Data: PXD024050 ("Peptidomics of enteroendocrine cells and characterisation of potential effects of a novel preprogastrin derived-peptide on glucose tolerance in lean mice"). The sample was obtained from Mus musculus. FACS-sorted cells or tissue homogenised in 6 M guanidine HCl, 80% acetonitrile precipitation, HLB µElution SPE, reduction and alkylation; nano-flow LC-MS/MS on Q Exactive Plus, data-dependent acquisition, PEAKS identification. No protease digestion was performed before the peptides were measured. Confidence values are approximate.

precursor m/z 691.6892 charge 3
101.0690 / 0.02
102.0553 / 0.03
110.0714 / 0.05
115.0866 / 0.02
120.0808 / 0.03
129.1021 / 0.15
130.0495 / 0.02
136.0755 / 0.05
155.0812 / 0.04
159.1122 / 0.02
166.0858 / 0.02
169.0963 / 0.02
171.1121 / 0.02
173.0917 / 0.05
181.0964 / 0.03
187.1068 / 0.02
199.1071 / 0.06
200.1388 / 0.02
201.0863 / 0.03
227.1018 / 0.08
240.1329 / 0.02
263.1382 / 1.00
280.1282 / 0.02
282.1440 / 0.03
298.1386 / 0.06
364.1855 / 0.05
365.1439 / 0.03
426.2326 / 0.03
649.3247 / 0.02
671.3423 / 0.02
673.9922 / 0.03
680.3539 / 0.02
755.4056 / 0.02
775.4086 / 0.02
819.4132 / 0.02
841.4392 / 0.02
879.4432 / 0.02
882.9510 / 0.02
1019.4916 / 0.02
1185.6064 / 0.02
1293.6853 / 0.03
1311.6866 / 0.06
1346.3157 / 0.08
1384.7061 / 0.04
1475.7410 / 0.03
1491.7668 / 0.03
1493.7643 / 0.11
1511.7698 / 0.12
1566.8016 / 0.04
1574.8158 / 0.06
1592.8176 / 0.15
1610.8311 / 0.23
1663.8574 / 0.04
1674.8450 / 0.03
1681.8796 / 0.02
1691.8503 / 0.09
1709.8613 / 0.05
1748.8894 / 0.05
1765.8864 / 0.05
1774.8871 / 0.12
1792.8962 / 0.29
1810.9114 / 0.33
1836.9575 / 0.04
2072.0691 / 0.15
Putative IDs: {"EAPEAKKQKVEGSEPTTPF": "90%"}
PTMs: none | Theoretical neutral mass: 2072.0426 Da | Mass error: +1.5 ppm | Backbone bonds with an ion: 6 of 18 | Neutral mass: 2072.046 Da
Peaks accounted for:
101.0690 / 0.02 "immonium Q"
102.0553 / 0.03 "a1"
110.0714 / 0.05 "?"
115.0866 / 0.02 "?"
120.0808 / 0.03 "immonium F"
129.1021 / 0.15 "?"
130.0495 / 0.02 "?"
136.0755 / 0.05 "?"
155.0812 / 0.04 "?"
159.1122 / 0.02 "?"
166.0858 / 0.02 "y1"
169.0963 / 0.02 "int. AP"
171.1121 / 0.02 "int. PT-CO"
173.0917 / 0.05 "a2"
181.0964 / 0.03 "int. PT-H2O"
187.1068 / 0.02 "?"
199.1071 / 0.06 "int. PT"
200.1388 / 0.02 "int. AK"
201.0863 / 0.03 "b2"
227.1018 / 0.08 "int. PE"
240.1329 / 0.02 "?"
263.1382 / 1.00 "y2"
280.1282 / 0.02 "b3-H2O"
282.1440 / 0.03 "?"
298.1386 / 0.06 "b3"
364.1855 / 0.05 "y3"
365.1439 / 0.03 "?"
426.2326 / 0.03 "int. PEAK"
649.3247 / 0.02 "?"
671.3423 / 0.02 "?"
673.9922 / 0.03 "?"
680.3539 / 0.02 "?"
755.4056 / 0.02 "?"
775.4086 / 0.02 "?"
819.4132 / 0.02 "?"
841.4392 / 0.02 "?"
879.4432 / 0.02 "?"
882.9510 / 0.02 "?"
1019.4916 / 0.02 "?"
1185.6064 / 0.02 "?"
1293.6853 / 0.03 "?"
1311.6866 / 0.06 "?"
1346.3157 / 0.08 "?"
1384.7061 / 0.04 "?"
1475.7410 / 0.03 "?"
1491.7668 / 0.03 "?"
1493.7643 / 0.11 "b14-H2O"
1511.7698 / 0.12 "b14"
1566.8016 / 0.04 "?"
1574.8158 / 0.06 "?"
1592.8176 / 0.15 "?"
1610.8311 / 0.23 "?"
1663.8574 / 0.04 "?"
1674.8450 / 0.03 "?"
1681.8796 / 0.02 "a16"
1691.8503 / 0.09 "b16-H2O"
1709.8613 / 0.05 "b16"
1748.8894 / 0.05 "?"
1765.8864 / 0.05 "?"
1774.8871 / 0.12 "?"
1792.8962 / 0.29 "b17-H2O"
1810.9114 / 0.33 "b17"
1836.9575 / 0.04 "?"
2072.0691 / 0.15 "?"